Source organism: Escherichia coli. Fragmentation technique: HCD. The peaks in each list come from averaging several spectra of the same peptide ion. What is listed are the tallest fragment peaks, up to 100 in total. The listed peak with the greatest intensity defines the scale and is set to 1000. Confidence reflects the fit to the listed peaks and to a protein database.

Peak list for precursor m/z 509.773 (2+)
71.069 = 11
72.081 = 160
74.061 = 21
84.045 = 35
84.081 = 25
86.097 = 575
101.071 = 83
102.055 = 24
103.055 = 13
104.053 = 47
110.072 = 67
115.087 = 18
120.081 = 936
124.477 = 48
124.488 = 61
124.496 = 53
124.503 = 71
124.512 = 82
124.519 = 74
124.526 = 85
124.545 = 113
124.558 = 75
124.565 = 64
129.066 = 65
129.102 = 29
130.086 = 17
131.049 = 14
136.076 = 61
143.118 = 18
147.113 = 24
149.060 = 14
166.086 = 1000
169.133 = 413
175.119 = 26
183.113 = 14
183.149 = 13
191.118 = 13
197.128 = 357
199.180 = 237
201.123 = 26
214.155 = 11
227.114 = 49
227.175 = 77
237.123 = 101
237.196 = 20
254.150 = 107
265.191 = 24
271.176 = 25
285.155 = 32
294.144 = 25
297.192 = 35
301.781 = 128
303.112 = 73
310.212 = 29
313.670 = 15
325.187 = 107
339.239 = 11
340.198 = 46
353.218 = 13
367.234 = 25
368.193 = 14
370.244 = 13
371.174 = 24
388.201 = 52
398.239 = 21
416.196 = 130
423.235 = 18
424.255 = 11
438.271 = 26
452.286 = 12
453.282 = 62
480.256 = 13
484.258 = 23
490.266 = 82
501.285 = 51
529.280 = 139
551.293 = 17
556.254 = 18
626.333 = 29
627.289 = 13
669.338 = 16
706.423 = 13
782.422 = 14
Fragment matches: 72.08: Imm-V | 86.10: Imm-L/I | 101.07: internal GA-CO | 104.05: Imm-M | 120.08: Imm-F | 129.07: internal GA | 166.09: y1+ | 169.13: internal PV-CO | 197.13: internal PV | 199.18: a2+ | 227.18: b2+ | 237.12: y2+ | 254.15: internal PVG | 285.16: internal IGGG | 294.14: y3+ | 303.11: internal GGGM | 325.19: internal PVGA | 370.24: a5+ | 398.24: b5+ | 490.27: y5+ | 501.29: a6+ | 529.28: b6+ | 626.33: b7+ | 782.42: b9+
Rank 1: IIGGGMPVGAF (high, 99%)
Modifications: none
Matched intensity: 69%
Bond coverage: 7 of 10
From protein: Glutamate-1-semialdehyde 2,1-aminomutase (hemL, P23893)
Location: 266-276